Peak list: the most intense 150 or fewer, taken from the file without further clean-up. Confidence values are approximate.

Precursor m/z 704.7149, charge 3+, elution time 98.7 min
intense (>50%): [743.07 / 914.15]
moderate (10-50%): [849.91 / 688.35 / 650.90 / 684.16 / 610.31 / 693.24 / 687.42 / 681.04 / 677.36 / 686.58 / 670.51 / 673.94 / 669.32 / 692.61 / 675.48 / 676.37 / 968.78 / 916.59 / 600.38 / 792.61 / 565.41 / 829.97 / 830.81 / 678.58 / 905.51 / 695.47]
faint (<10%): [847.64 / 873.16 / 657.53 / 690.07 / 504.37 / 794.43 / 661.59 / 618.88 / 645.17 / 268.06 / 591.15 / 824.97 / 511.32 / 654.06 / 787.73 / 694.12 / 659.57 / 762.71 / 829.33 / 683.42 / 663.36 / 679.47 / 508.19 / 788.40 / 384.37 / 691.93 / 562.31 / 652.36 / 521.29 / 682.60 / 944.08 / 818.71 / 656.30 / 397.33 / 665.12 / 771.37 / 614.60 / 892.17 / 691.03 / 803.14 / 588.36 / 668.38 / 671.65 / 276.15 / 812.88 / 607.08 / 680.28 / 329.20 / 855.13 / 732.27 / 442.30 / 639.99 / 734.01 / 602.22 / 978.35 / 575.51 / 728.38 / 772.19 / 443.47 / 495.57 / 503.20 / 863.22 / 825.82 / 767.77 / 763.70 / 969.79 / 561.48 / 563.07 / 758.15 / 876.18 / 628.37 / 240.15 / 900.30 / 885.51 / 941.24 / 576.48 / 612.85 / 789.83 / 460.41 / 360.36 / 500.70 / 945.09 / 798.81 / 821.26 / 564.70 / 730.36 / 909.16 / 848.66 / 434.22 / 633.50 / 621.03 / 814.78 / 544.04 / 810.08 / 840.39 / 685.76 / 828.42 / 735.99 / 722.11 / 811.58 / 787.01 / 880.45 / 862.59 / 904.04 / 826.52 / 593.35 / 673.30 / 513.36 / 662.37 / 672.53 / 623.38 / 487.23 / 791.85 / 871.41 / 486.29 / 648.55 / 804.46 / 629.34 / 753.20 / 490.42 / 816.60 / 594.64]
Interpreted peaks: y6 588.36, y13^2 650.90, y15^2 +AI 743.07, y16^2 +V 792.61, y17^2 +N 849.91, y18^2 +E 914.15, b5 628.37, b5-H2O 610.31, b7-H2O 794.43, b13-H2O^2 690.07, y12^2 or a5 600.38
Peptide: E[+57.0215]VENVAITALEGLKGDLAGR
Posterior probability: 0.55
Alternatives: [+57.0215]-EVENVAITALEGLKGDLAGR (0.10)
The peaks do not settle the modification site.
Neutral mass: 2111.123 Da

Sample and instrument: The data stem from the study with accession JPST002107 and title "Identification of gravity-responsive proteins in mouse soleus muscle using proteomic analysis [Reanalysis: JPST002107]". Sample: Mus musculus. Digest: trypsin. Instrument: LTQ Orbitrap Elite. MS2 resolution: low (0.5 m/z tolerance).